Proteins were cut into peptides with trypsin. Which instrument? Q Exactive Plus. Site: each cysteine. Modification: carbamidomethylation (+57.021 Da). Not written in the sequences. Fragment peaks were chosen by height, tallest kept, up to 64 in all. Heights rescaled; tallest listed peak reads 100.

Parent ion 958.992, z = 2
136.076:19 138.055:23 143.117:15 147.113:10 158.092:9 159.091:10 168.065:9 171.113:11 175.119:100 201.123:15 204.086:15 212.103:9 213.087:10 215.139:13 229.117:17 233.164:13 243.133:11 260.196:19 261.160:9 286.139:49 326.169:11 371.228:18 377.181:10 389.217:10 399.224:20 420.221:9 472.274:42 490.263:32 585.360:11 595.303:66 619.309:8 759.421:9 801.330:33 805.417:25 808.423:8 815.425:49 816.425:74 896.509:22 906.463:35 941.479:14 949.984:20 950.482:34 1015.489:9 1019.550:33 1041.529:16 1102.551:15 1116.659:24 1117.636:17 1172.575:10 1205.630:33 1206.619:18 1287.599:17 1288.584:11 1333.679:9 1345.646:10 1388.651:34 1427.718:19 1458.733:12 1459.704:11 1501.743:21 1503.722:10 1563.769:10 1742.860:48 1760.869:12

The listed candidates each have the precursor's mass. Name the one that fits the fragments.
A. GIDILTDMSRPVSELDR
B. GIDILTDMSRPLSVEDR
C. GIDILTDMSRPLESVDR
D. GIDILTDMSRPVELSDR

Answer: D, GIDILTDMSRPVELSDR. Matched b and y ions stand at 10 for A, 9 for B, 10 for C and 13 for D.

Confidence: near certain, 99%
Assignments: 143.117: a2, 158.092: y1-NH3, 171.113: b2, 175.119: y1, 201.123: internal LS, 215.139: internal LT, 229.117: internal ID, 243.133: internal EL, 286.139: b3, 326.169: internal PVE, 371.228: a4, 377.181: y3, 399.224: b4, 490.263: y4, 595.303: y10^2, 619.309: y5, 805.417: b15-H2O^2, 815.425: y7, 816.425: y14^2, 949.984: p-H2O^2, 950.482: p-NH3^2, 1041.529: y9-NH3, 1102.551: b10, 1172.575: y10-NH3, 1287.599: y11-NH3, 1388.651: y12-NH3, 1427.718: b13, 1501.743: y13-NH3, 1742.860: b16